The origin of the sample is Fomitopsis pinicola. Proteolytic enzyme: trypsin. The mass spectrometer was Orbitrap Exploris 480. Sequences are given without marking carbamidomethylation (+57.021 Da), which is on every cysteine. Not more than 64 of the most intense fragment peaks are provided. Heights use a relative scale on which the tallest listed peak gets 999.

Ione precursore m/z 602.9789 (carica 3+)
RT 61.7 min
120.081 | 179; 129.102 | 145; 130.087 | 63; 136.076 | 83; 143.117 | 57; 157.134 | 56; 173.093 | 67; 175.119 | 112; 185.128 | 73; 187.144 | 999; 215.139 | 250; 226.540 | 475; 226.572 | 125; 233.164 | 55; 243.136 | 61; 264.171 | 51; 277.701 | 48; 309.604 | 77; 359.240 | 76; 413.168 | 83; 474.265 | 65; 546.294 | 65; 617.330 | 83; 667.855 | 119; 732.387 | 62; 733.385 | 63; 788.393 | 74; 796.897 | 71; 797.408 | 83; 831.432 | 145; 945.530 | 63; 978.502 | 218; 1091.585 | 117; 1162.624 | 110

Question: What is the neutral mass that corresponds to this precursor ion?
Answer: 1805.915 Da [(m/z − 1.00728) × 3].

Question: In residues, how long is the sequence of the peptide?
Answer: A total of 16 residues.

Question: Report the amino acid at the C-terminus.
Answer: Arginine, i.e. R.

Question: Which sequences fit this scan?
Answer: TLEETAALFDNKDLAR
Probability correct: 99%

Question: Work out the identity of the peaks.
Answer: imm. F at 120.081; internal-AL-CO at 157.134; internal-TA at 173.093; y1 at 175.119; internal-AL at 185.128; a2 at 187.144; b2 at 215.139; internal-LE at 243.136; y3 at 359.240; y4 at 474.265; y9^2 at 546.294; y11^2 at 617.330; y12^2 at 667.855; y13^2 at 732.387; y14-NH3^2 at 788.393; y14^2 at 796.897; y7 at 831.432; y8 at 978.502; y9 at 1091.585; y10 at 1162.624